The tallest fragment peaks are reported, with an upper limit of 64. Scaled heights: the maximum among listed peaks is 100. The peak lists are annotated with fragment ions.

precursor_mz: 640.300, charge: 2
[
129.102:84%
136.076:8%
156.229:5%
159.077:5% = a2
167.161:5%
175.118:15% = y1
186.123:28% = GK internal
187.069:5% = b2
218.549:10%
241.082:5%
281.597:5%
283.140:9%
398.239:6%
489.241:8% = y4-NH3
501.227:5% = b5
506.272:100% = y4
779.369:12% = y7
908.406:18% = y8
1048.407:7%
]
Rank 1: ADGKEGTDPSFR
P(correct): 0.90
Alternative assignments: n/a
Modifications: none | Chemical formula: C53H82N16O21 | Calculated mass: 1278.5840 Da | Precursor neutral mass: 1278.585 Da | Stretches of unproven order: A1-D2, G3-K4, G6-D8, P9-F11

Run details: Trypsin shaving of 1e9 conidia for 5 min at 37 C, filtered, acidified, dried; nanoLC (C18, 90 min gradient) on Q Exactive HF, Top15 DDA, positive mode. Recorded for this sample: material: conidial surface peptides (trypsin shaving); medium: potato dextrose agar. The proteins were cleaved with trypsin. Data acquired on Q Exactive HF.